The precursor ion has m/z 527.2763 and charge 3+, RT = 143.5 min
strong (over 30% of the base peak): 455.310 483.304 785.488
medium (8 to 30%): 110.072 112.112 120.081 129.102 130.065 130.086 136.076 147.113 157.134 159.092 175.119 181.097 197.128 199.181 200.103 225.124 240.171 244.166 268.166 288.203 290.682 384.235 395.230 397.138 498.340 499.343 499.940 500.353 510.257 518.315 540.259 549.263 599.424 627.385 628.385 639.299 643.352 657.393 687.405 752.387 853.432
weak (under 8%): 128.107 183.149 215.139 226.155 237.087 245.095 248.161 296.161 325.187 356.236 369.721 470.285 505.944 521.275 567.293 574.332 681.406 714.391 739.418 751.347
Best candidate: RLNVPM(+15.99)TLEDFTK
P(correct): 99%
PTMs: oxidation on M6
Molecular formula: C69H114N18O22S
Calculated mass: 1578.8076 Da
Error: -0.3 ppm
Cleavages seen: 10 of 12
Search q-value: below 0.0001
Protein's organism: Drosophila melanogaster
Neutral mass: 1578.807 Da
Order not fixed by the main ion series: R1-N3
Peak labels: 120.08 -> imm. F, 129.10 -> y1-H2O, 130.09 -> y1-NH3, 147.11 -> y1, 248.16 -> y2, 290.68 -> b5²⁺, 384.24 -> b3, 395.23 -> y3, 455.31 -> a4, 483.30 -> b4, 505.94 -> parent-CH4SO³⁺, 510.26 -> y4, 521.28 -> parent-H2O³⁺, 540.26 -> y9-H2O²⁺, 549.26 -> y9²⁺, 639.30 -> y5, 752.39 -> y6, 853.43 -> y7

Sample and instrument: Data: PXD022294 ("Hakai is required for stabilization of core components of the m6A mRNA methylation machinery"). Sample organism: Drosophila melanogaster. Sample conditions: strain: S2R+; material: cells; genotype: control knockdown (lacZ dsRNA). The proteins had been digested by trypsin. Setup: Q Exactive Plus, HCD.